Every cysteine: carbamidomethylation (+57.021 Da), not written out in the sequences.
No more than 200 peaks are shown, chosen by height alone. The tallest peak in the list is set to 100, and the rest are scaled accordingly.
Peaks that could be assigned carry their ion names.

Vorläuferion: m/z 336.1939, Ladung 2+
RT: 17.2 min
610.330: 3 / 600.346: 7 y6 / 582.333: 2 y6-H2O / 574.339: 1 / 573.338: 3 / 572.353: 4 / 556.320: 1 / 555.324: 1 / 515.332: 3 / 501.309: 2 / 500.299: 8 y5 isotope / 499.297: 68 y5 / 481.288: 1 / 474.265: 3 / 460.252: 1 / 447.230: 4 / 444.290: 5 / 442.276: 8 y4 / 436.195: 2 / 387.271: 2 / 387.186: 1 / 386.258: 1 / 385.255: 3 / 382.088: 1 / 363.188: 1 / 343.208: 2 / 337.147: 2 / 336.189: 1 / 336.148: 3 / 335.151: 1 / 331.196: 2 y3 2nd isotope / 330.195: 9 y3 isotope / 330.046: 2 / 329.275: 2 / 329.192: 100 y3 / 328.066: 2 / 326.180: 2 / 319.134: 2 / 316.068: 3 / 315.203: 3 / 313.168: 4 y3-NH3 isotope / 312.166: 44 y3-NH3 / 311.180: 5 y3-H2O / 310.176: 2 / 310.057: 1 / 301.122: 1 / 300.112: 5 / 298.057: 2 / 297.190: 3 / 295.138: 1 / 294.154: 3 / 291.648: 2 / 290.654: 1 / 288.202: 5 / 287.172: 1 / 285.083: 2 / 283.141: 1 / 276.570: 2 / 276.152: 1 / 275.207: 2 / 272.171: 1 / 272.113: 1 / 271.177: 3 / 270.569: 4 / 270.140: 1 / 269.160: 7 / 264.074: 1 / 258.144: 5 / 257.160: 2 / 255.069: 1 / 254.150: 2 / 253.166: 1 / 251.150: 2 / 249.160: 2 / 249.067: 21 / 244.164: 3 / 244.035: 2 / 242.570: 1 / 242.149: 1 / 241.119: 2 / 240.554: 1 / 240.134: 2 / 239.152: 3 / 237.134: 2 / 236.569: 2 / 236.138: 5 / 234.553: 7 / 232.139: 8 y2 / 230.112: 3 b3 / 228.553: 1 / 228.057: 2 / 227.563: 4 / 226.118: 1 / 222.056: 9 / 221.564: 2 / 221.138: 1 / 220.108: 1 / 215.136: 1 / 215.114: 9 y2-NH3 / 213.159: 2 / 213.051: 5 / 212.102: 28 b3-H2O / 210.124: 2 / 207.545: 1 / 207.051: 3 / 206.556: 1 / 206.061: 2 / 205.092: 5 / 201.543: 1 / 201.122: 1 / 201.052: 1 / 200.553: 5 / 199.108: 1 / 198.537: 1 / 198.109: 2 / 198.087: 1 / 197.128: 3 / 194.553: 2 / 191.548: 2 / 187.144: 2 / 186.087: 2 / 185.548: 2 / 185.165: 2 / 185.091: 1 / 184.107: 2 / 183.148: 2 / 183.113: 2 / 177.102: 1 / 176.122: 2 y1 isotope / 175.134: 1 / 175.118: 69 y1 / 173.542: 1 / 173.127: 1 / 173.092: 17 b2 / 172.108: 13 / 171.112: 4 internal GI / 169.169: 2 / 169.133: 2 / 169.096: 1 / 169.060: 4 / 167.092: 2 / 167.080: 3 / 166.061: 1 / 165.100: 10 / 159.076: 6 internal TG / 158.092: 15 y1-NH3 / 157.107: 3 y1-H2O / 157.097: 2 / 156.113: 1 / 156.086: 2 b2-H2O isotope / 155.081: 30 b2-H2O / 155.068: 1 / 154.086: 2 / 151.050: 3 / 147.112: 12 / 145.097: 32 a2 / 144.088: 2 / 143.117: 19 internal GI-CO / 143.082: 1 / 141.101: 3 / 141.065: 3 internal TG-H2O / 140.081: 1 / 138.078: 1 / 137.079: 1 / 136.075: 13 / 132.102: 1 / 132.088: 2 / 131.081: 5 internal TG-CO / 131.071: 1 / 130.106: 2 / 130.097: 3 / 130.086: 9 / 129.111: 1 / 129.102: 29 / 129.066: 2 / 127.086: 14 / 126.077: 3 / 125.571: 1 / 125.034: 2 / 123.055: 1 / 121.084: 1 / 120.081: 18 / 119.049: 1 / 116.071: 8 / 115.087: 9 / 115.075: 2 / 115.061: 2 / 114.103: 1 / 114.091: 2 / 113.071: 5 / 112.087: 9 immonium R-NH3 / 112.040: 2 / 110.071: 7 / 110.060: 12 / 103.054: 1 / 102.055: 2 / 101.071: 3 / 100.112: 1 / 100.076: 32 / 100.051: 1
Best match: ATGIPGR
Reliability: 50%
Other contenders: ATGLPGR - 50%
The sequence fits with Ile and with Leu.
Precursor neutral mass: 670.373 Da

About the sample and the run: Organisms in this study: Mycobacterium tuberculosis and Homo sapiens. Experimental condition: material: blood plasma; extract: FASP tryptic digest. Enzymatic digestion was performed using trypsin. For these measurements the instrument was Q Exactive and fragmentation was done by HCD.